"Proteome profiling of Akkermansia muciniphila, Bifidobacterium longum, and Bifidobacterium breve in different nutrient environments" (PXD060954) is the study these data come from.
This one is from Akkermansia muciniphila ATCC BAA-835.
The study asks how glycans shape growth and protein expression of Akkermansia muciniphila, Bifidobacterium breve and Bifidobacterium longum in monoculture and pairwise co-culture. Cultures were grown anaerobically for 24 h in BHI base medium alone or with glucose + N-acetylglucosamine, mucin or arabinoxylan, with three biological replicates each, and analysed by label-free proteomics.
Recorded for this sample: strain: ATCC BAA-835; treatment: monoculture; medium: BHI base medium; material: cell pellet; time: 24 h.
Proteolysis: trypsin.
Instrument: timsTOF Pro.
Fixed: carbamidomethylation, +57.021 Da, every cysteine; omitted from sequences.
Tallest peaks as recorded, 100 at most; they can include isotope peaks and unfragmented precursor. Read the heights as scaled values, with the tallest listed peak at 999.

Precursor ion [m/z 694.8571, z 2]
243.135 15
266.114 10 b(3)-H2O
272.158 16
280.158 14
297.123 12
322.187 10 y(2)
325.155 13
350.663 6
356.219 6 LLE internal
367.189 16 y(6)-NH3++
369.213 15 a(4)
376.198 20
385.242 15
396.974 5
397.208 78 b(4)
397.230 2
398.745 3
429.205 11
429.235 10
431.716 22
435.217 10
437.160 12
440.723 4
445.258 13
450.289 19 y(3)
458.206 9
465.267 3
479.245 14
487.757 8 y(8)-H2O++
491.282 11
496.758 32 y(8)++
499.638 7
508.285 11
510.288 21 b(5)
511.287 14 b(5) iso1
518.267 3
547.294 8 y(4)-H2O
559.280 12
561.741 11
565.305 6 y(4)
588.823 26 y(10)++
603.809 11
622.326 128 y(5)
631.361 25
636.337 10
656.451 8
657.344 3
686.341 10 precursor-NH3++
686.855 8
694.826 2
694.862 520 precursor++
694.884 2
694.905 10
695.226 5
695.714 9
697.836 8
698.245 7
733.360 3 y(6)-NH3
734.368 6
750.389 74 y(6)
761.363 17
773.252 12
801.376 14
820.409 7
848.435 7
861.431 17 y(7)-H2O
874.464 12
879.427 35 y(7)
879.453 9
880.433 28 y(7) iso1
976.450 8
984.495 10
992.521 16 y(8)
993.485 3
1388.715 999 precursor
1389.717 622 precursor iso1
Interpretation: [Gln->pyro-Glu]-QTALLEQGDKFR [firm]
Modifications: cyclisation to pyroglutamate on the N-terminus
Monoisotopic mass: 1387.7096 Da
Mass error: -7.1 ppm
Source protein: Alpha-2-macroglobulin domain protein (Amuc_1565, B2ULJ9)